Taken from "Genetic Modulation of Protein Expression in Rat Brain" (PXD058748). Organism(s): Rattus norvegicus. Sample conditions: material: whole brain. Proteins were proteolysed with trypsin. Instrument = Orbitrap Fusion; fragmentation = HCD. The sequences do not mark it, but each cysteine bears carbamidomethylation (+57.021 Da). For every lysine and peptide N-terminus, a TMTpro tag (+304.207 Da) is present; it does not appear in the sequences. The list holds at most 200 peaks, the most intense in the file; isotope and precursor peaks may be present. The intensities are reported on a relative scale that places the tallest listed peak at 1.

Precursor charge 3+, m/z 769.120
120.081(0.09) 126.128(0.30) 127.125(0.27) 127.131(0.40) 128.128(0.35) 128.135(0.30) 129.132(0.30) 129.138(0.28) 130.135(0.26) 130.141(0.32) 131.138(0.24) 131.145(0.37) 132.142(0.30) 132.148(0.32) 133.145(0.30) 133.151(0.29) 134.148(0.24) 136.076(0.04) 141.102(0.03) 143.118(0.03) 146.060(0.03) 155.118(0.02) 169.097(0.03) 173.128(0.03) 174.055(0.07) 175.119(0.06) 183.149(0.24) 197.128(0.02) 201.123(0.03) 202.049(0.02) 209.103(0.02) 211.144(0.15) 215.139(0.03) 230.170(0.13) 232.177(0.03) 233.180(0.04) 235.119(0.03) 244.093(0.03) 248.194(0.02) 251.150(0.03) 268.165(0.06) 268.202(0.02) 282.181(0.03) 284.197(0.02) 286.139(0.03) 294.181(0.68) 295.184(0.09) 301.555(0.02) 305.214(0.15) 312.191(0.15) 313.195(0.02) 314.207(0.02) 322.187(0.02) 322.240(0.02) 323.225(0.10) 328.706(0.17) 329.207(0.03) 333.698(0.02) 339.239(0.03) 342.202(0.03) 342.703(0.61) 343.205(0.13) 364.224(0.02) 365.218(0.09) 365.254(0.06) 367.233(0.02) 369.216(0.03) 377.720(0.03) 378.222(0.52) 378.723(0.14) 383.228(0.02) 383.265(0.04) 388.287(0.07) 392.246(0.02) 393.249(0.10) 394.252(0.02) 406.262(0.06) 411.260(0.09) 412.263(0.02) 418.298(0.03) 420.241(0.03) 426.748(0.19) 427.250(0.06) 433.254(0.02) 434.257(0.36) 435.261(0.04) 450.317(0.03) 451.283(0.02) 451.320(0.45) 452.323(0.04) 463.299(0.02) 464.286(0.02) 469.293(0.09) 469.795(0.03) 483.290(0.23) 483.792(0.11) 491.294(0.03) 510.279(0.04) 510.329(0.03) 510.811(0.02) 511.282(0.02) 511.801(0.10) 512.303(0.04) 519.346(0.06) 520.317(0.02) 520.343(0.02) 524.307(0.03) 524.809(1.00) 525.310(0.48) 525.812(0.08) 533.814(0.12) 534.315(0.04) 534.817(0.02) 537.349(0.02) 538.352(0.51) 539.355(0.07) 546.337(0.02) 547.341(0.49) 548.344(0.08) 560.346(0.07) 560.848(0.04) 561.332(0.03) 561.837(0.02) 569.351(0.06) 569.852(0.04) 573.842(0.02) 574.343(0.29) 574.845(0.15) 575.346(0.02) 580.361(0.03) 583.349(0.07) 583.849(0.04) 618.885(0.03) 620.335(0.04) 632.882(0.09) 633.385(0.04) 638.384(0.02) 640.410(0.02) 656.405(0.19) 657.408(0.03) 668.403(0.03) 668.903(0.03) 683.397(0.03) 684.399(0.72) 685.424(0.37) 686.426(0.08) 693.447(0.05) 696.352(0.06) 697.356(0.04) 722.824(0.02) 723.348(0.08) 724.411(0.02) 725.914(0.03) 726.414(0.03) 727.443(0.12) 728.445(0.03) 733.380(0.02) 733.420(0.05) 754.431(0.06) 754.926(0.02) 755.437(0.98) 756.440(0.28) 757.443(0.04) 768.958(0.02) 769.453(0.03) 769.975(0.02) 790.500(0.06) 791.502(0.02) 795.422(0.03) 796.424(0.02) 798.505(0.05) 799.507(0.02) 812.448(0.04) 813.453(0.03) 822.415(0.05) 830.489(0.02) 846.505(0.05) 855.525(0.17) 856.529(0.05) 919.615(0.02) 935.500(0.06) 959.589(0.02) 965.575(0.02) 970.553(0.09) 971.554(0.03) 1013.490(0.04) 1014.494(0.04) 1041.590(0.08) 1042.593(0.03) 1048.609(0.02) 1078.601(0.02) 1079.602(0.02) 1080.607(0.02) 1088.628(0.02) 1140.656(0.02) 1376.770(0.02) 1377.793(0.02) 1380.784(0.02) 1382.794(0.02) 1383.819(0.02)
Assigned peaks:
  120.081 imm F
  126.128 tag reporter
  127.125 tag reporter
  127.131 tag reporter
  128.128 tag reporter
  128.135 tag reporter
  129.132 tag reporter
  129.138 tag reporter
  130.135 tag reporter
  130.141 tag reporter
  131.138 tag reporter
  131.145 tag reporter
  132.142 tag reporter
  132.148 tag reporter
  133.145 tag reporter
  133.151 tag reporter
  134.148 tag reporter
  141.102 AP-CO internal
  169.097 AP internal
  173.128 TV-CO internal
  183.149 PL-CO internal
  197.128 LT-H2O internal
  201.123 TV internal
  209.103 HA internal
  211.144 PL internal
  215.139 LT internal
  244.093 ADG internal
  251.150 LH internal
  282.181 APL internal
  286.139 VAD internal
  294.181 PLT-H2O internal
  295.184 PLT-H2O internal 13C
  305.214 tag ion
  312.191 PLT internal
  313.195 PLT internal 13C
  314.207 LTV internal
  322.187 LHA internal
  333.698 b3-H2O 2+
  342.703 b3 2+
  343.205 b3 2+ 13C
  369.216 b4-H2O 2+
  378.222 b4 2+
  378.723 b4 2+ 13C
  383.228 APLT internal
  406.262 a1
  411.260 PLTV internal
  412.263 PLTV internal 13C
  426.748 b5 2+
  427.250 b5 2+ 13C
  434.257 b1
  435.261 b1 13C
  451.320 y1
  452.323 y1 13C
  483.290 b6 2+
  483.792 b6 2+ 13C
  510.329 PLTVV internal
  519.346 a2
  520.343 y2-H2O
  524.809 b7-H2O 2+
  525.310 b7-H2O 2+ 13C
  525.812 b7-H2O 2+ 13C2
  533.814 b7 2+
  534.315 b7 2+ 13C
  534.817 b7 2+ 13C2
  538.352 y2
  539.355 y2 13C
  547.341 b2
  548.344 b2 13C
  574.343 b8-H2O 2+
  574.845 b8-H2O 2+ 13C
  575.346 b8-H2O 2+ 13C2
  583.349 b8 2+
  583.849 b8 2+ 13C
  632.882 b9 2+
  633.385 b9 2+ 13C
  656.405 a3
  657.408 a3 13C
  668.403 b10 2+
  668.903 b10 2+ 13C
  684.399 b3
  685.424 y3
  686.426 y3 13C
  725.914 b11 2+
  726.414 b11 2+ 13C
  727.443 a4
  728.445 a4 13C
  754.431 b12 2+
  754.926 b12 2+ 13C
  755.437 b4
  756.440 b4 13C
  757.443 b4 13C2
  798.505 y4
  799.507 y4 13C
  855.525 y5
  856.529 y5 13C
  965.575 b6
  970.553 y6
  971.554 y6 13C
  1041.590 y7
  1042.593 y7 13C
  1048.609 b7-H2O
  1140.656 y8
Assignment: ELHAPLTVVADGLFSK
Reliability: firm, 99%
Alternative assignments: n/a
Mods: only the fixed ones; Formula: C94[13C]14H175N21[15N]4O29; Calculated monoisotopic mass: 2304.3339 Da; Backbone bonds with an ion: 15 of 15; From protein: Squalene monooxygenase (Sqle, P52020); Taxon: Rattus norvegicus; Residues the ladder does not order: none